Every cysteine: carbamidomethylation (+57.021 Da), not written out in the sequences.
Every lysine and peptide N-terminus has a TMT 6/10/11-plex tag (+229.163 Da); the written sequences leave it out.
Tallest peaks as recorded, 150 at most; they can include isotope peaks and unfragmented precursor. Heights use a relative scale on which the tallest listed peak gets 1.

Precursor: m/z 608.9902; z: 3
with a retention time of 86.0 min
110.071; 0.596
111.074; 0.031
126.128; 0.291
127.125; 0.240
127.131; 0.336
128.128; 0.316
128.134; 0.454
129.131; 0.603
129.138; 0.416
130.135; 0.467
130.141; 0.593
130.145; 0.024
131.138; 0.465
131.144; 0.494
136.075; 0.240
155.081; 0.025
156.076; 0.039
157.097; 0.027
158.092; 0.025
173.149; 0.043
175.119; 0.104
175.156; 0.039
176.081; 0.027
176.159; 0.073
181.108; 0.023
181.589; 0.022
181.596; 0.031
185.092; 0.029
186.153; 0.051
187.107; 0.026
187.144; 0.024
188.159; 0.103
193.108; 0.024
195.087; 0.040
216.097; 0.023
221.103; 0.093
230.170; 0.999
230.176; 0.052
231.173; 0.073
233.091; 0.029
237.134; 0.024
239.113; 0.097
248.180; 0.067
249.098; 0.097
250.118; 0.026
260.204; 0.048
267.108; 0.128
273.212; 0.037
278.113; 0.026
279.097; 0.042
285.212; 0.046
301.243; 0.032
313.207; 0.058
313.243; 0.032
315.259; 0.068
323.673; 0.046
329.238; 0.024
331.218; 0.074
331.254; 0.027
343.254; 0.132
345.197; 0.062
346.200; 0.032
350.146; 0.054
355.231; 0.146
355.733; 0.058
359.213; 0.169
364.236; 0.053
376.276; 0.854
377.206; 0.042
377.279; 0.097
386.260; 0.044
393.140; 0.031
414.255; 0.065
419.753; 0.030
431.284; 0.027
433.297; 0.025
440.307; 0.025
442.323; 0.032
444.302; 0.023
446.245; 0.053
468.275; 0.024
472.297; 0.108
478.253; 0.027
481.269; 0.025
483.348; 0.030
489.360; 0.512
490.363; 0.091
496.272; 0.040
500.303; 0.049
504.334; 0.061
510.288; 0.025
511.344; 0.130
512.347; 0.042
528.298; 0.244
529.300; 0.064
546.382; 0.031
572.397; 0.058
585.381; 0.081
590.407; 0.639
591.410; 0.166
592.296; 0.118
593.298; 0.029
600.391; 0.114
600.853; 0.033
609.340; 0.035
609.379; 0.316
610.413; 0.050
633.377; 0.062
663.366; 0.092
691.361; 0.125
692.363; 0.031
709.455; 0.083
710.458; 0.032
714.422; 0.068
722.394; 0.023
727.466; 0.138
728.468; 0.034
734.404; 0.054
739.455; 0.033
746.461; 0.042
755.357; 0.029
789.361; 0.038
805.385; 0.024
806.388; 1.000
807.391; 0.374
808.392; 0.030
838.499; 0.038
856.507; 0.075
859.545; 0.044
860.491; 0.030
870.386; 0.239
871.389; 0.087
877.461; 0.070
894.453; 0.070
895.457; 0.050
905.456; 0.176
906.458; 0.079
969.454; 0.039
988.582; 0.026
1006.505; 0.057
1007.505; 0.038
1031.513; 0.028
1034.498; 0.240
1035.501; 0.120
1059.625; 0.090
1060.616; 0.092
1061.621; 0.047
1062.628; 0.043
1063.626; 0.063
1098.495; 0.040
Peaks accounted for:
m/z 110.071: imm(H)
m/z 111.074: imm(H) 13C
m/z 126.128: reporter
m/z 127.125: reporter
m/z 127.131: reporter
m/z 128.128: reporter
m/z 128.134: reporter
m/z 129.131: reporter
m/z 129.138: reporter
m/z 130.135: reporter
m/z 130.141: reporter
m/z 130.145: reporter
m/z 131.138: reporter
m/z 131.144: reporter
m/z 136.075: imm(Y)
m/z 230.170: cleaved tag
m/z 231.173: cleaved tag 13C
m/z 355.231: y4-H2O^2+
m/z 355.733: y4-H2O^2+ 13C
m/z 364.236: y4^2+
m/z 376.276: y1
m/z 377.206: b1
m/z 377.279: y1 13C
m/z 393.140: int(NYD)
m/z 414.255: b2-CH4SO
m/z 419.753: y5-H2O^2+
m/z 478.253: b2
m/z 489.360: y2
m/z 490.363: y2 13C
m/z 528.298: b3-CH4SO
m/z 529.300: b3-CH4SO 13C
m/z 572.397: y3-H2O
m/z 590.407: y3
m/z 591.410: y3 13C
m/z 592.296: b3
m/z 593.298: b3 13C
m/z 691.361: b4-CH4SO
m/z 692.363: b4-CH4SO 13C
m/z 709.455: y4-H2O
m/z 710.458: y4-H2O 13C
m/z 727.466: y4
m/z 728.468: y4 13C
m/z 755.357: b4
m/z 806.388: b5-CH4SO
m/z 807.391: b5-CH4SO 13C
m/z 808.392: b5-CH4SO 13C2
m/z 838.499: y5-H2O
m/z 856.507: y5
m/z 870.386: b5
m/z 871.389: b5 13C
m/z 905.456: b6-CH4SO
m/z 906.458: b6-CH4SO 13C
m/z 969.454: b6
m/z 1034.498: b7-CH4SO
m/z 1035.501: b7-CH4SO 13C
m/z 1098.495: b7
Best hit: M[Oxidation]TNYDVEHTIK
ID confidence: very high
Next best: none in contention
Monoisotopic mass: 1823.9493 Da
Mass error: -0.3 ppm
Intensity explained: 72%
Backbone bonds with an ion: 10 of 10
Neutral mass: 1823.949 Da

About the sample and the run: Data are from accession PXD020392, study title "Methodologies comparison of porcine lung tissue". The sample under study is from Sus scrofa domesticus. The sample: material: lung tissue; tmt mix: control and hydrogen sulfide inhalation lung samples; fraction: fraction 4. The protein sample was treated with trypsin for digestion. Setup: Orbitrap Fusion Lumos, HCD.